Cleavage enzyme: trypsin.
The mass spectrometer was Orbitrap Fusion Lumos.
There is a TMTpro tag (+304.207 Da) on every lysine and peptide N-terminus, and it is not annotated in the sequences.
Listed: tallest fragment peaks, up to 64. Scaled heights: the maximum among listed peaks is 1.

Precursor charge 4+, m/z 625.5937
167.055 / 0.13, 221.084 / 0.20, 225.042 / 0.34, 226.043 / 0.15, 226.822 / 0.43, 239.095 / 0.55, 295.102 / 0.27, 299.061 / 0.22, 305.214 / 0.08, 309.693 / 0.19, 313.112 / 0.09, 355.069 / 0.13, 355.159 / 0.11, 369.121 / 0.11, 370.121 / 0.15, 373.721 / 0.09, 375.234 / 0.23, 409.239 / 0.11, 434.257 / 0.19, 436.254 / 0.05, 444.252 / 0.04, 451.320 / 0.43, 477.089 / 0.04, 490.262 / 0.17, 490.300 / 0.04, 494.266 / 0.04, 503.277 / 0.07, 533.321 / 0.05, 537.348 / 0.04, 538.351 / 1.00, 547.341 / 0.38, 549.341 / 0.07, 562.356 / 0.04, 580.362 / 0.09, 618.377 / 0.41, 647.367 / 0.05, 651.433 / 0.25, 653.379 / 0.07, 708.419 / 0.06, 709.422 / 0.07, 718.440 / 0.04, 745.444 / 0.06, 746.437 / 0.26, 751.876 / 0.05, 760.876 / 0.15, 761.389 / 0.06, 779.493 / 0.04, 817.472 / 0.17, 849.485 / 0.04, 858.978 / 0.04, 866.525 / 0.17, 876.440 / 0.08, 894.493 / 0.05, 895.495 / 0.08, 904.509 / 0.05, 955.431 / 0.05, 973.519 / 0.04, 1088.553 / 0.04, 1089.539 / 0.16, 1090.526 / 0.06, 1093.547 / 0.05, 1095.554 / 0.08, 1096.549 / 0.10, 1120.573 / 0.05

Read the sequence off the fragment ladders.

The neutral mass of the precursor (m/z 625.5937, 4+) is 2498.346 Da.

y ladder from the C-terminus, baseline water + proton = 19.018:
y1 451.320: +432.302 = K(+304.21)
y2 538.351: +87.031 = S
y3 651.433: +113.082 = L/I
y4 779.493: +128.060 = Q
y5 866.525: +87.032 = S
The whole peptide (MH+) lies 1632.83 above the last y ion, matching an open gap

b series from the N-terminal end, starting value H+ (1.007):
b1 434.257: +433.250 = E with the terminal +304.21
b2 547.341: +113.084 = L/I
b3 618.377: +71.036 = A
b4 746.437: +128.060 = Q
b5 817.472: +71.035 = A
b6 904.509: +87.037 = S
b8 1120.573: +216.064 = a gap, perhaps D + T, or E + S

Across the two ladders, b 1120.573 to the complement of y 866.525: 513.26 = an open gap

Partial sequence: ELAQAS{216.064}{513.26}SQLSK. Leu and Ile weigh the same, so both are written L.

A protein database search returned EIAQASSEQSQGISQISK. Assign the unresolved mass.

- SE: calculated 216.075, observed 216.064
- QSQGI: calculated 513.255, observed 513.26
The peptide's calculated mass is 2498.347 Da.

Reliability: firm, 99%
Fragment matches: [(538.351, "y_2"), (451.320, "y_1"), (618.377, "b_3"), (547.341, "b_2"), (746.437, "b_4"), (651.433, "y_3"), (434.257, "b_1"), (817.472, "b_5"), (866.525, "y_5"), (305.214, "tag ion"), (904.509, "b_6"), (1120.573, "b_8"), (779.493, "y_4"), (718.440, "a_4"), (973.519, "b_7-H2O")]